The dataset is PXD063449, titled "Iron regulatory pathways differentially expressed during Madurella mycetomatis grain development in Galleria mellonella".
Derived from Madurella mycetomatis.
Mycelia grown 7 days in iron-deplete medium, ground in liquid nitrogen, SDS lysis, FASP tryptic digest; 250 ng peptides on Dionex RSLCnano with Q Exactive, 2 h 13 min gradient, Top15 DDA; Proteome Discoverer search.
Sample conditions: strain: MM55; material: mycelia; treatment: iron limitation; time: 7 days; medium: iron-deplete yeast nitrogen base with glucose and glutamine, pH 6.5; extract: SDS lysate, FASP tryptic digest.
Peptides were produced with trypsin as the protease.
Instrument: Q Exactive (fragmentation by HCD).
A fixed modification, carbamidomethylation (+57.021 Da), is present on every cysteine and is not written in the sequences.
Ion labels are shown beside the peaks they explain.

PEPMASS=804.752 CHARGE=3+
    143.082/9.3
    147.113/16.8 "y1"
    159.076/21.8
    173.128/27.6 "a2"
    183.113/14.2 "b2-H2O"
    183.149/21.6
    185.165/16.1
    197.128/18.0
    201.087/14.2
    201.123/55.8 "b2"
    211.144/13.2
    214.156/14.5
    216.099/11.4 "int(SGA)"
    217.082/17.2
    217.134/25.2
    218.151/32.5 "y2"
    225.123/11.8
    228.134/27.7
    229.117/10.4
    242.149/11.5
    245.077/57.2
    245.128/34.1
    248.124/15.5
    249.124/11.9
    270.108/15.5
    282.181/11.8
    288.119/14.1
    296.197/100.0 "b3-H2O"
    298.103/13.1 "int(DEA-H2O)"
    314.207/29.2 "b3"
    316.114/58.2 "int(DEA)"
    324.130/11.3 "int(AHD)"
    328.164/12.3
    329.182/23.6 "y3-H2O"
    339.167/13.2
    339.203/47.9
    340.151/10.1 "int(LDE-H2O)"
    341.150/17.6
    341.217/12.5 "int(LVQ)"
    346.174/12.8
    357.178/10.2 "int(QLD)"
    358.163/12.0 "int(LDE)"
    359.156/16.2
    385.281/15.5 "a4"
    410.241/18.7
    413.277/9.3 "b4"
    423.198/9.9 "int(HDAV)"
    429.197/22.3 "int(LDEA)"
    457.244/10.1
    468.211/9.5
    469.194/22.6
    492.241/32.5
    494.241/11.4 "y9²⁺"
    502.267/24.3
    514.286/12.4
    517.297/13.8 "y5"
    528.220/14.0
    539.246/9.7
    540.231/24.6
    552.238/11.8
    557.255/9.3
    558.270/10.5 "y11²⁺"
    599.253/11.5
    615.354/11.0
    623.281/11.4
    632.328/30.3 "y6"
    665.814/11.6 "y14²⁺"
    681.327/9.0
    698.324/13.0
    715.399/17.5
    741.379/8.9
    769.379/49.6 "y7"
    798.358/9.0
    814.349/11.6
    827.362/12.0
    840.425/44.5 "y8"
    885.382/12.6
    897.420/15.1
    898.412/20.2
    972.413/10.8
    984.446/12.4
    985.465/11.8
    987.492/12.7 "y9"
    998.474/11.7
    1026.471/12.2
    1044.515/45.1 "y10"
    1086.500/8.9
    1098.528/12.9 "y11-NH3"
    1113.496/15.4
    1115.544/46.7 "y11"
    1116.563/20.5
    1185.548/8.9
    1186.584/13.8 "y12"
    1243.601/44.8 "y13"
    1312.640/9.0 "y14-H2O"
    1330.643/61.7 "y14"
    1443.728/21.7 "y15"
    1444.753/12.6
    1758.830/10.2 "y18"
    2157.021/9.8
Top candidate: LSLVQLDEALSGAAGFAHDAVEAK (0.99)
Calculated mass: 2411.2333 Da | Explained intensity: 48% | Bonds covered: 17 of 23 | Protein's organism: Madurella mycetomatis | Order taken from the database: L1-S2, Q5-L6, D7-A9, A20-E22